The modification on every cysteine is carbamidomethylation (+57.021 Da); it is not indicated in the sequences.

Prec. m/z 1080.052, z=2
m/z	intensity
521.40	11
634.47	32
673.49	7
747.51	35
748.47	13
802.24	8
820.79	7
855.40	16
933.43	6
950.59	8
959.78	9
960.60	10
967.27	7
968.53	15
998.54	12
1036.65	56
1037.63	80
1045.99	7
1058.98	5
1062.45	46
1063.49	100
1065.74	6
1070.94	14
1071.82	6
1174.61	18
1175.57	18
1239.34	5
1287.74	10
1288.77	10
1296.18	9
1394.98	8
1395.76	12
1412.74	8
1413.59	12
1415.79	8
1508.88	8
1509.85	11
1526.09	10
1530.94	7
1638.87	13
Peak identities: 521.40 [y4], 634.47 [y5 +L], 747.51 [y6 +I], 1174.61 [y10], 1287.74 [y11 +L], 1415.79 [y12 +Q], 1412.74 [b13], 1526.09 [b14 +I], 1638.87 [b15 +L], 950.59 [y17-H2O^2], 855.40 [b8-NH3], 968.53 [b9-NH3], 1394.98 [b13-H2O], 1395.76 [b13-NH3], 1508.88 [b14-NH3], 959.78 [y8 or y17^2], 748.47 [y6+i], 1288.77 [y11+i]
Suggested sequence: QLDSDANQLSQLVILDQMK [90%]
Elemental formula: C91H155N25O33S; Intensity explained: 36%; Backbone bonds with an ion: 6 of 18; Species: Mus musculus; Order not shown by the fragments: Q1-N7, S10-V13, D16-K19

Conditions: Sample species: Mus musculus. Sample conditions: strain: TtT/GF; material: cultured cells; silac mix: vehicle (light) and SB431542 TGFβ receptor I inhibitor (heavy); fraction: fraction 2. Proteolysis: trypsin. These spectra were measured on LTQ Orbitrap. The fragment scans are low resolution (about ±0.5 m/z).